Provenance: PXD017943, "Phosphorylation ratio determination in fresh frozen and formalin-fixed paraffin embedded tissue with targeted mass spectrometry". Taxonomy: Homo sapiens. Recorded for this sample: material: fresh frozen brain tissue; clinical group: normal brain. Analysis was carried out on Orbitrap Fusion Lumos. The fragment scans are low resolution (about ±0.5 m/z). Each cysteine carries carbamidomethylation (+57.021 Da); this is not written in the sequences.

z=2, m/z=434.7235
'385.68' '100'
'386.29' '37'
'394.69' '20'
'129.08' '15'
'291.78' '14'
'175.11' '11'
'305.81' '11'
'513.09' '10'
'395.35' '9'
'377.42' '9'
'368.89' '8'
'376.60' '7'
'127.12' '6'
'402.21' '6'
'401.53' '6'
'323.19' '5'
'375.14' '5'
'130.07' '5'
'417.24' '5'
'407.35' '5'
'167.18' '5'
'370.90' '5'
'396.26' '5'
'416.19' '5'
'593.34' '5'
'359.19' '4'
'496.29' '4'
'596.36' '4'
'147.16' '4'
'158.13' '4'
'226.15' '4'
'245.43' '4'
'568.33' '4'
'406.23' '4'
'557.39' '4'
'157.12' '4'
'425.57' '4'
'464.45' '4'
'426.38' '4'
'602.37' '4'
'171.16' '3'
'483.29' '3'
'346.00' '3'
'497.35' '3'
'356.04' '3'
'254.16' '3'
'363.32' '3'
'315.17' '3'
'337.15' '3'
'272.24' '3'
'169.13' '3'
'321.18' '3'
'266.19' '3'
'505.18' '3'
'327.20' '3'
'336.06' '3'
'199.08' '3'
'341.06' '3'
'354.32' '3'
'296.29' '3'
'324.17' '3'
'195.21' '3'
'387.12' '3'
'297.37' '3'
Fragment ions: y1 175.11 | y2 356.04 | precursor-H3PO4++ 385.68 | b5-NH3 496.29 | b5 513.09 | b6-H3PO4 596.36
Peptide call: KAGQKT[Phospho]R
How sure: 0.80
Observed mass: 867.432 Da